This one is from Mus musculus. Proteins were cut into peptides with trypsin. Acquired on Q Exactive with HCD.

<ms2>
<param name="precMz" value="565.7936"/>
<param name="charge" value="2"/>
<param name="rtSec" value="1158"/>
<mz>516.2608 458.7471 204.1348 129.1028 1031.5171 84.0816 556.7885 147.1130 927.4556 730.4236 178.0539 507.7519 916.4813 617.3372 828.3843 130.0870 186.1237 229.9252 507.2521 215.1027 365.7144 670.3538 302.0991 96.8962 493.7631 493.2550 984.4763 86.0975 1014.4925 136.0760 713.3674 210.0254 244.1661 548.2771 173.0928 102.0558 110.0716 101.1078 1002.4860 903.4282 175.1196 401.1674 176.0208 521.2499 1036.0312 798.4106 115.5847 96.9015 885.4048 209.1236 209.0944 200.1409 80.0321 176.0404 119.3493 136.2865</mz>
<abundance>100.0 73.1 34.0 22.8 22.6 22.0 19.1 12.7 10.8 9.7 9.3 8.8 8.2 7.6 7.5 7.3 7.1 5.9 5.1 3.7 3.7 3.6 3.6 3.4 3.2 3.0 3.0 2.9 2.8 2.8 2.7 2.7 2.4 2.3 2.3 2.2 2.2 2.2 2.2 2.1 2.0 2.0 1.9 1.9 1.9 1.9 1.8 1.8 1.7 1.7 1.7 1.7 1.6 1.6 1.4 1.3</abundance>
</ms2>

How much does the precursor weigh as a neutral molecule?
It is 1129.573 Da, since (m/z − 1.00728) × 2 gives that value.

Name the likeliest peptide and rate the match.
VN[Deamidated]GELRQEGK (confident)

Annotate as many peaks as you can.
K-NH3 immonium: 84.0816
L/I immonium: 86.0975
K immonium: 101.1078
E immonium: 102.0558
y1-H2O: 129.1028
y1-NH3: 130.0870
y1: 147.1130
y2-H2O: 186.1237
y2: 204.1348
b2: 215.1027
internal N[Deamidated]GE: 302.0991
y6++: 365.7144
b4: 401.1674
y8++: 458.7471
y9-H2O++: 507.2521
y9-NH3++: 507.7519
y9++: 516.2608
p-H2O++: 556.7885
y5: 617.3372
b6: 670.3538
y6: 730.4236
b7: 798.4106
y8: 916.4813
b8: 927.4556
b9: 984.4763
y9-NH3: 1014.4925
y9: 1031.5171

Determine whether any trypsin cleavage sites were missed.
After R6; 1 in total.